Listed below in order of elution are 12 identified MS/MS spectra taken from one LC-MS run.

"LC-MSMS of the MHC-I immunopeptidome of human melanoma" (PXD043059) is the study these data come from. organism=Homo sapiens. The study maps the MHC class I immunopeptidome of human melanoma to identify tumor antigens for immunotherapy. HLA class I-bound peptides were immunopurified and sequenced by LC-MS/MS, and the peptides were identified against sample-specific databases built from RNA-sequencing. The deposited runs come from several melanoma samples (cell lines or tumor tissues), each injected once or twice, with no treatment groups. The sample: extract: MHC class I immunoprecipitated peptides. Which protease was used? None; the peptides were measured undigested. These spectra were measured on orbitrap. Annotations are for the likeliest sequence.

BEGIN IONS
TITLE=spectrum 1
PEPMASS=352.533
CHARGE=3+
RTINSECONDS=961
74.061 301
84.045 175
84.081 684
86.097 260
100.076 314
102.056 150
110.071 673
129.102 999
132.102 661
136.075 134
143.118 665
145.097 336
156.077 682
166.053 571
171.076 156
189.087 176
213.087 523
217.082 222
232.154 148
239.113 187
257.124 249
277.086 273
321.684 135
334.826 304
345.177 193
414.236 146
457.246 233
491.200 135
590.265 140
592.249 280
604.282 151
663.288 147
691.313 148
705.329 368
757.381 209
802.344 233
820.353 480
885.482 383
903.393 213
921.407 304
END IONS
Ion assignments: 74.061 [immonium T] | 84.081 [immonium K-NH3] | 86.097 [immonium L/I] | 110.071 [immonium H] | 143.118 [a2] | 156.077 [y1] | 239.113 [y2-H2O] | 257.124 [y2] | 321.684 [y6(2+)] | 414.236 [b4] | 457.246 [y4] | 757.381 [y7] | 885.482 [y8]
Ranking: {"AVKDGKSITH": "high"}
PTMs: none | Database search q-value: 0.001 | Species: Homo sapiens

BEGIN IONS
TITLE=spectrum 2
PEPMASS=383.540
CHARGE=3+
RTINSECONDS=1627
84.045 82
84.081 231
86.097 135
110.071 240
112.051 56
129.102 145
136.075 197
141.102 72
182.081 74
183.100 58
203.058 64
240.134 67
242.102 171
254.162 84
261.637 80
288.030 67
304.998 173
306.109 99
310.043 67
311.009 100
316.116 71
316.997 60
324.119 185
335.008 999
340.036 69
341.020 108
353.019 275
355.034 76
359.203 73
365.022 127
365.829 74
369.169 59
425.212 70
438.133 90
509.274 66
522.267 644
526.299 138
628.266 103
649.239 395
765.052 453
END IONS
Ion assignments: 84.045 [immonium Q-NH3] | 84.081 [immonium K-NH3] | 136.075 [immonium Y] | 182.081 [y1] | 240.134 [b2-NH3] | 261.637 [y4(2+)] | 425.212 [y3] | 509.274 [b5-NH3] | 522.267 [y4] | 526.299 [b5]
Ranking: {"KQPTATPRSY": "fairly high"}
PTMs: none | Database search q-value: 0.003 | Species: Homo sapiens

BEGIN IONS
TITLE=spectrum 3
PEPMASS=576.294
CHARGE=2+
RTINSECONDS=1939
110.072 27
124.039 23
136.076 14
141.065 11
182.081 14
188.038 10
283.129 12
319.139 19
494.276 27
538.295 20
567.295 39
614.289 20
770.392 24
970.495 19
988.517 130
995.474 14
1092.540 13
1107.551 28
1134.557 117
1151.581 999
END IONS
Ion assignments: 136.076 [immonium Y] | 182.081 [y1] | 283.129 [y2] | 538.295 [y4] | 567.295 [prec-H2O(2+)] | 614.289 [b6] | 770.392 [b7] | 970.495 [b9] | 995.474 [y9] | 1151.581 [prec]
Ranking: {"RTSPGDRVTY": "fairly high"}
PTMs: none | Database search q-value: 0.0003 | Species: Homo sapiens

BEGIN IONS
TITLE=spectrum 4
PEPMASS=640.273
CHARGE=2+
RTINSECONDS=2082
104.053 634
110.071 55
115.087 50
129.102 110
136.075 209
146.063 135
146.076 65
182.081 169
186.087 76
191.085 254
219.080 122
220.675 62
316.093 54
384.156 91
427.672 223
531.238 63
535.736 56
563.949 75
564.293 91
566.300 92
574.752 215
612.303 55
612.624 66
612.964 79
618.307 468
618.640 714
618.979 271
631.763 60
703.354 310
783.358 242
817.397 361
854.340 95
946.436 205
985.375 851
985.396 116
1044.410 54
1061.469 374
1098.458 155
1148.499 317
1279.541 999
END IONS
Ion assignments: 104.053 [immonium M] | 110.071 [immonium H] | 136.075 [immonium Y] | 182.081 [y1] | 191.085 [a2] | 219.080 [b2] | 316.093 [b3-H2O] | 531.238 [y8(2+)] | 566.300 [y4] | 574.752 [y9(2+)] | 631.763 [prec-NH3(2+)] | 703.354 [y5] | 817.397 [y6] | 946.436 [y7] | 985.375 [b8] | 1061.469 [y8] | 1098.458 [b9] | 1148.499 [y9] | 1279.541 [prec]
Ranking: {"MSDENHRDIY": "high"}
PTMs: none | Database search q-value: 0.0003 | Species: Homo sapiens

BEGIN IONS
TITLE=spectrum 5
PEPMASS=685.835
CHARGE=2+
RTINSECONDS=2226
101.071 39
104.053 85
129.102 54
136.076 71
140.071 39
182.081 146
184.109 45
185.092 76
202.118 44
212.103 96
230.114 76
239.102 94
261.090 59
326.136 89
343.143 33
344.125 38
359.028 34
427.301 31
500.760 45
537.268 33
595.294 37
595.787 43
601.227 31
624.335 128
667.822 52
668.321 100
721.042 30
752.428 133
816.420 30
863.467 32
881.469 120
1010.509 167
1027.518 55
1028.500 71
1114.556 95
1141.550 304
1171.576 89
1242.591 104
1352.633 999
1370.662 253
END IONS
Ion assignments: 101.071 [a1] | 104.053 [immonium M] | 136.076 [immonium Y] | 182.081 [y1] | 202.118 [a2] | 212.103 [b2-H2O] | 230.114 [b2] | 239.102 [y2] | 261.090 [internal ME] | 326.136 [y3] | 343.143 [b3-H2O] | 344.125 [b3-NH3] | 427.301 [internal KKGI] | 595.294 [b11(2+)] | 601.227 [b5-H2O] | 624.335 [y6] | 752.428 [y7] | 863.467 [y8-H2O] | 881.469 [y8] | 1010.509 [y9] | 1027.518 [b9-H2O] | 1028.500 [b9-NH3] | 1114.556 [b10-H2O] | 1141.550 [y10] | 1171.576 [b11-H2O] | 1242.591 [y11] | 1370.662 [prec]
Ranking: {"QTMEEKKGISGY": "high"}
PTMs: none | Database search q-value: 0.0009 | Species: Homo sapiens

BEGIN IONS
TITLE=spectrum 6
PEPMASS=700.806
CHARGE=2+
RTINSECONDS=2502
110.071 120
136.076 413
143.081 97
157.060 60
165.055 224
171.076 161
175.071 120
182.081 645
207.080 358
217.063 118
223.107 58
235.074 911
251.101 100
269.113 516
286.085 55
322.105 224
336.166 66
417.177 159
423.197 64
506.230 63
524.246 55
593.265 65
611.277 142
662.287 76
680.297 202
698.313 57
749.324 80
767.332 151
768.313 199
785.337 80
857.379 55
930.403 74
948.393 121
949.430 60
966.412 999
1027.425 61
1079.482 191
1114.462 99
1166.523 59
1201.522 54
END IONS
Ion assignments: 110.071 [immonium H] | 136.076 [immonium Y] | 157.060 [internal SS-H2O] | 171.076 [b2-CH4SO] | 175.071 [internal SS] | 182.081 [y1] | 207.080 [a2] | 217.063 [b2-H2O] | 235.074 [b2] | 251.101 [y2-H2O] | 269.113 [y2] | 322.105 [b3] | 336.166 [internal PTH] | 417.177 [b4-H2O] | 423.197 [internal PTHS] | 524.246 [internal PTHST] | 611.277 [internal PTHSTS] | 768.313 [y7] | 857.379 [b8] | 948.393 [y9-H2O] | 966.412 [y9] | 1166.523 [y11] | 1201.522 [b12-H2O]
Ranking: {"M[+15.9949]SSLPTHSTSSSY": "high"}
PTMs: oxidation on M1 | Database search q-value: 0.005 | Species: Homo sapiens

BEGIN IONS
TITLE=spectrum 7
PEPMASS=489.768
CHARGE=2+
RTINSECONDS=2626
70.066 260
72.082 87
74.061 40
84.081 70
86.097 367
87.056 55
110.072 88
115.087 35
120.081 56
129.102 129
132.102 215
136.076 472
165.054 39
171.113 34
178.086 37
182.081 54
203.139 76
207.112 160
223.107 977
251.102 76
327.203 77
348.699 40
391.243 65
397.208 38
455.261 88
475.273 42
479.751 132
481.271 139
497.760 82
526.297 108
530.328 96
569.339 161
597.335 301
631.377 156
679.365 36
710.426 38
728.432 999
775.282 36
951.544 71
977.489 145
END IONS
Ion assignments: 70.066 [immonium P] | 74.061 [immonium T] | 84.081 [immonium K-NH3] | 86.097 [immonium L/I] | 132.102 [y1] | 136.076 [immonium Y] | 203.139 [y2] | 223.107 [a2] | 251.102 [b2] | 327.203 [internal PTK] | 455.261 [internal PTKQ] | 526.297 [internal PTKQA] | 530.328 [y5] | 597.335 [internal PTKQAA] | 631.377 [y6] | 728.432 [y7]
Ranking: {"SYPTKQAAL": "high"}
PTMs: none | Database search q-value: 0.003 | Species: Homo sapiens

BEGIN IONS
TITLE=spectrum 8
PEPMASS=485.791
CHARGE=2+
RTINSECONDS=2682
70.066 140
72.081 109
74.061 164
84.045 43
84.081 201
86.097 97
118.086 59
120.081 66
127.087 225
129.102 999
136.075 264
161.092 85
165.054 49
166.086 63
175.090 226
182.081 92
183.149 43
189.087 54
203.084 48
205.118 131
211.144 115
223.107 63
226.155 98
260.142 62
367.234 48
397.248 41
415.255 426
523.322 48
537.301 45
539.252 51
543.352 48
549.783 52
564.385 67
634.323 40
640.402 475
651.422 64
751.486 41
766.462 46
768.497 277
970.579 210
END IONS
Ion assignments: 70.066 [immonium P] | 72.081 [immonium V] | 84.081 [immonium K-NH3] | 86.097 [immonium L/I] | 118.086 [y1] | 175.090 [a2] | 203.084 [b2] | 205.118 [y2] | 397.248 [y4-H2O] | 415.255 [y4] | 523.322 [internal PKPLS] | 543.352 [y5] | 640.402 [y6] | 766.462 [b7] | 768.497 [y7] | 970.579 [prec]
Ranking: {"AMKPKPLSV": "high"}
PTMs: none | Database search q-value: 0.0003 | Species: Homo sapiens

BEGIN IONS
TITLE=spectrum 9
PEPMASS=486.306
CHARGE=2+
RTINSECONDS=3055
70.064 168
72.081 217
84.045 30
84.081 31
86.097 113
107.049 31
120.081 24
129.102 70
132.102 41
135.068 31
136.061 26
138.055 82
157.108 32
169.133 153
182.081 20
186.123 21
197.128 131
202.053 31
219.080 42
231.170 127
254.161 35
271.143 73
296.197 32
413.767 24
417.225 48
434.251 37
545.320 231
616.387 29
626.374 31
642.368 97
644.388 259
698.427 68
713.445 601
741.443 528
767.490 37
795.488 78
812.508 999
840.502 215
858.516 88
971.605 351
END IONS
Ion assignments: 70.064 [immonium P] | 72.081 [immonium V] | 84.081 [immonium K-NH3] | 86.097 [immonium L/I] | 132.102 [y1] | 231.170 [y2] | 254.161 [b2] | 296.197 [internal PVV] | 417.225 [b3] | 545.320 [b4] | 642.368 [b5] | 713.445 [a6] | 741.443 [b6] | 812.508 [a7] | 840.502 [b7] | 971.605 [prec]
Ranking: {"RPYKPVVL": "high"}
PTMs: none | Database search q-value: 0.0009 | Species: Homo sapiens

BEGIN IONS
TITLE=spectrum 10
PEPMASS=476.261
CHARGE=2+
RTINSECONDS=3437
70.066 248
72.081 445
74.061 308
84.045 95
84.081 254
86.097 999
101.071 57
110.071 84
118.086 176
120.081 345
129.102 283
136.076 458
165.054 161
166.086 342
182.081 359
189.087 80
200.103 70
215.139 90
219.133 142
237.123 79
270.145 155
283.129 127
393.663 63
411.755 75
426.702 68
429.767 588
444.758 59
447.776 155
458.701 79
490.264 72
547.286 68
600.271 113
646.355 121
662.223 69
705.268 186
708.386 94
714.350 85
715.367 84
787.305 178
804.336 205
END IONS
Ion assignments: 72.081 [immonium V] | 74.061 [immonium T] | 84.081 [immonium K-NH3] | 118.086 [y1] | 120.081 [immonium F] | 219.133 [y2] | 237.123 [b4-NH3(2+)] | 490.264 [b4] | 547.286 [b5] | 646.355 [b6] | 715.367 [b7-H2O]
Ranking: {"KFVDGVSTV": "high"}
PTMs: none | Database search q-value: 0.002 | Species: Homo sapiens

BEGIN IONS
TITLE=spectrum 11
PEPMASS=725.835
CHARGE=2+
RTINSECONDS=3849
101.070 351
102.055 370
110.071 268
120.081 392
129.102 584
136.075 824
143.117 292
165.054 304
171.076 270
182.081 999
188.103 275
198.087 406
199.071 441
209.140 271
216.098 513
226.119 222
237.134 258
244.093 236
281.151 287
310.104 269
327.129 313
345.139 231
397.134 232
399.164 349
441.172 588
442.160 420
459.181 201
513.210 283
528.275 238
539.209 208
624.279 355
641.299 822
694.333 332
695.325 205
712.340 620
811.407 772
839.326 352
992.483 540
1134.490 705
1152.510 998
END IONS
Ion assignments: 101.070 [a1] | 102.055 [immonium E] | 136.075 [immonium Y] | 182.081 [y1] | 188.103 [a2] | 198.087 [b2-H2O] | 199.071 [b2-NH3] | 216.098 [b2] | 244.093 [internal EN] | 281.151 [y2] | 327.129 [b3-H2O] | 345.139 [b3] | 399.164 [internal PWD] | 441.172 [b4-H2O] | 442.160 [b4-NH3] | 459.181 [b4] | 513.210 [internal NPWD] | 539.209 [b5-NH3] | 641.299 [internal PWDNK] | 712.340 [internal PWDNKA] | 839.326 [b7-H2O] | 992.483 [y8] | 1152.510 [b10-H2O]
Ranking: {"QSENPWDNKAVY": "fairly high"}
PTMs: none | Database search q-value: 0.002 | Species: Homo sapiens

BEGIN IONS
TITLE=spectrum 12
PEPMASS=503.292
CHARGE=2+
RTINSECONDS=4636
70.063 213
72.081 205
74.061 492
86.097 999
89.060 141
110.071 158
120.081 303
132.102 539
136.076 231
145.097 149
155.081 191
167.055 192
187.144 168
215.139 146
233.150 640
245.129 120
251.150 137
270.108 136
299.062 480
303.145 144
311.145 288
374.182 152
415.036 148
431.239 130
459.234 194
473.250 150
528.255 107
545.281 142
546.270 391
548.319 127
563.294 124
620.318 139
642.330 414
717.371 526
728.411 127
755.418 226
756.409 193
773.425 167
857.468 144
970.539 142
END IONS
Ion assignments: 70.063 [immonium P] | 74.061 [immonium T] | 86.097 [immonium L/I] | 110.071 [immonium H] | 132.102 [y1] | 215.139 [y2-H2O] | 233.150 [y2] | 251.150 [internal HI] | 459.234 [b4-NH3] | 545.281 [b5-H2O] | 546.270 [b5-NH3] | 563.294 [b5] | 642.330 [b6-H2O] | 755.418 [b7-H2O] | 756.409 [b7-NH3] | 773.425 [b7] | 857.468 [b8-NH3]
Ranking: {"QPHISPLTI": "fairly high"}
PTMs: none | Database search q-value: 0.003 | Species: Homo sapiens